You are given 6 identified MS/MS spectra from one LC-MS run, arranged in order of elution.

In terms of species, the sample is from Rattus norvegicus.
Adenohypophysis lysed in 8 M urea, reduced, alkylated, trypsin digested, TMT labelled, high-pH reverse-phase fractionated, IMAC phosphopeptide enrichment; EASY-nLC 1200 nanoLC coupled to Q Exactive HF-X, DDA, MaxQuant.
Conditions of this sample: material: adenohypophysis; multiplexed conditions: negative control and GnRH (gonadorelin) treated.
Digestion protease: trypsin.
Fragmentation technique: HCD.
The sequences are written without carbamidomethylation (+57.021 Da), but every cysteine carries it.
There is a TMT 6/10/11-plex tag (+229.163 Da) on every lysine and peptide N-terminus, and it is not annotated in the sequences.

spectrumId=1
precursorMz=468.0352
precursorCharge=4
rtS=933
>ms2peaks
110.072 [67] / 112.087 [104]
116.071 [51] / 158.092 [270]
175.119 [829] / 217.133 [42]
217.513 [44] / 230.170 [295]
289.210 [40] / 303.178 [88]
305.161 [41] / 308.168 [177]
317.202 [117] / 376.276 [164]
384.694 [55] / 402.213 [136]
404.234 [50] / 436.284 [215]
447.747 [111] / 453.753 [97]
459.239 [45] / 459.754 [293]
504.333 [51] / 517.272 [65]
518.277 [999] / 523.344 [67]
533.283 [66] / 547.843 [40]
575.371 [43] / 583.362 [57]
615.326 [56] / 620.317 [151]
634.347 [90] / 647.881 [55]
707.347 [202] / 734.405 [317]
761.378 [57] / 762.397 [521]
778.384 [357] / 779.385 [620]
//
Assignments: 376.276 -> y1; 504.333 -> y2; 575.371 -> y3; 547.843 -> b5^2+; 583.362 -> b6^2+; 647.881 -> b7^2+; 110.072 -> Imm-H; 230.170 -> tag ion
Likeliest peptide: KHLQEAEAQK - very likely
Modified residues: only the fixed ones
Order not shown by the fragments: K1-E5

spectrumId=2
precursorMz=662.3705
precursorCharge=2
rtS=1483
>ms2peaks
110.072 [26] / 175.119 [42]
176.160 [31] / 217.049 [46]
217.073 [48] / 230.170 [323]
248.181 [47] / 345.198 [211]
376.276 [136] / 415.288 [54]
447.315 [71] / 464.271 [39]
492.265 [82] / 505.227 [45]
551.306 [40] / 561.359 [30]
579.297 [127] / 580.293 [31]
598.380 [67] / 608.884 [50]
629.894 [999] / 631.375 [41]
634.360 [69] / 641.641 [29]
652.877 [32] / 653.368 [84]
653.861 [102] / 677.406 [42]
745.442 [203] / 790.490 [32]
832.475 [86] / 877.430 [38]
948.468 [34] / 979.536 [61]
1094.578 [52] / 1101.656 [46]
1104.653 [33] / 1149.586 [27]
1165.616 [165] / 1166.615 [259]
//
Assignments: 376.276 -> y1; 447.315 -> y2; 561.359 -> y3; 745.442 -> y5; 832.475 -> y6; 979.536 -> y7; 345.198 -> b1; 492.265 -> b2; 579.297 -> b3; 877.430 -> b6; 948.468 -> b7; 464.271 -> a2; 551.306 -> a3; 653.368 -> p-H2O^2+; 653.861 -> p-NH3^2+; 230.170 -> tag ion
Likeliest peptide: DFSPSNAK - near certain
Modified residues: only the fixed ones
Order not shown by the fragments: P4-S5

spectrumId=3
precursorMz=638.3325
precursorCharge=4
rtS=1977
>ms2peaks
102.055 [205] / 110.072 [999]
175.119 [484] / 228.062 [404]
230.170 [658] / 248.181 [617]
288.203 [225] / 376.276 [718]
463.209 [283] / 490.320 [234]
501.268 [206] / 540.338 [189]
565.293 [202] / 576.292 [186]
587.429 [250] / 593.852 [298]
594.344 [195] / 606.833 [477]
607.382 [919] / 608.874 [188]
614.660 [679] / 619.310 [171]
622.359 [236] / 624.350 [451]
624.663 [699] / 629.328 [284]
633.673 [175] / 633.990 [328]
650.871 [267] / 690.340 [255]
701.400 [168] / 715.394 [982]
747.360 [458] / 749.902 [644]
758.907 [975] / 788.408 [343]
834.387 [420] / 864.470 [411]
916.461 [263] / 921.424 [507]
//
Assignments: 175.119 -> y1; 463.209 -> y3; 576.292 -> y4; 690.340 -> y5; 747.360 -> y6; 834.387 -> y7; 921.424 -> y8; 587.429 -> b1; 593.852 -> b6^2+; 622.359 -> b7^2+; 650.871 -> b8^2+; 715.394 -> b9^2+; 758.907 -> b10^2+; 749.902 -> b10-H2O^2+; 102.055 -> Imm-E; 230.170 -> tag ion
Likeliest peptide: KPPEFEGGESLSSGNLCQR - near certain
Modified residues: only the fixed ones
Order not shown by the fragments: P2-E6, C17-Q18

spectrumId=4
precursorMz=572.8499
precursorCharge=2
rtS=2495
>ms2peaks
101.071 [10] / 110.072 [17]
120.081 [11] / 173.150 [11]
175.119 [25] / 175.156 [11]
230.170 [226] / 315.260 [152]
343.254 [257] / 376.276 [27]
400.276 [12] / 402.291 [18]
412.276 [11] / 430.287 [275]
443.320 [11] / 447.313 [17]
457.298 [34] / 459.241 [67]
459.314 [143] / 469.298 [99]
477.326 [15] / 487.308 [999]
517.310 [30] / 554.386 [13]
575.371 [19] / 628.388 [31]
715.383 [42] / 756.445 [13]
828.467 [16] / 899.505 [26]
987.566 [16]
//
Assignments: 175.119 -> y1; 517.310 -> y4; 400.276 -> b2; 628.388 -> b4; 756.445 -> b5; 101.071 -> Imm-Q; 230.170 -> tag ion
Likeliest peptide: GLLDQLTR - very likely
Modified residues: only the fixed ones
Order not shown by the fragments: G1-L2, L3-D4, L6-T7

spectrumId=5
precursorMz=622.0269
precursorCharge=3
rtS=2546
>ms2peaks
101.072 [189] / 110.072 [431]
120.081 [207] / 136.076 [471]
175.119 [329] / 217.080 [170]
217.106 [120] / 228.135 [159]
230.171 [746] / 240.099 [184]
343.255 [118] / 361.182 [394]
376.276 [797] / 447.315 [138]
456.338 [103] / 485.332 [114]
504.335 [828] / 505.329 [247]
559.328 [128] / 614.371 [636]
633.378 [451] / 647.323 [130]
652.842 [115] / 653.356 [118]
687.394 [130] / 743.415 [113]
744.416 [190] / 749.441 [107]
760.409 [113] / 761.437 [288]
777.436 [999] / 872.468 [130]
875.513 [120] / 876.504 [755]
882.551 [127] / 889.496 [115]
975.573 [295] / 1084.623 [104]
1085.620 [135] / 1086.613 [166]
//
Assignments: 376.276 -> y1; 447.315 -> y2; 504.335 -> y3; 633.378 -> y4; 761.437 -> y5; 889.496 -> y6; 485.332 -> b3; 614.371 -> b4; 777.436 -> b5; 876.504 -> b6; 975.573 -> b7; 744.416 -> y5-NH3; 872.468 -> y6-NH3; 1085.620 -> b8-H2O; 1086.613 -> b8-NH3; 749.441 -> a5; 228.135 -> VQ internal; 101.072 -> Imm-Q; 136.076 -> Imm-Y; 230.171 -> tag ion
Likeliest peptide: ALAEYVVQQEGAK - near certain
Modified residues: only the fixed ones
Order not shown by the fragments: A1-A3

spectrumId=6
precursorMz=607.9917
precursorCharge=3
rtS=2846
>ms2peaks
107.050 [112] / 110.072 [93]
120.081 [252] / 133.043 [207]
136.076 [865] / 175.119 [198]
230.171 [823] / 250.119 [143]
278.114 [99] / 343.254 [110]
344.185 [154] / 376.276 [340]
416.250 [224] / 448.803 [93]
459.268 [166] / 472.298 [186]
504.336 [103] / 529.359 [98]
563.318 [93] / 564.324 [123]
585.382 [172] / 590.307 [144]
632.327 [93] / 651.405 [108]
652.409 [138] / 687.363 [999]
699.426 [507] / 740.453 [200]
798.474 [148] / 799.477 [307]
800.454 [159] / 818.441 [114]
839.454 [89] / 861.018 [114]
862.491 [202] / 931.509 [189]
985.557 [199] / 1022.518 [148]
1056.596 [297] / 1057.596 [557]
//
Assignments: 175.119 -> y1; 459.268 -> y4; 590.307 -> y5; 687.363 -> y6; 344.185 -> y6^2+; 800.454 -> y7; 343.254 -> b1; 472.298 -> b2; 585.382 -> b3; 699.426 -> b4; 862.491 -> b5; 1022.518 -> b6; 250.119 -> NY-CO internal; 278.114 -> NY internal; 133.043 -> Imm-C(cam); 136.076 -> Imm-Y; 230.171 -> tag ion
Likeliest peptide: LELNYCIPMGVQR - near certain
Modified residues: only the fixed ones
Order not shown by the fragments: G10-Q12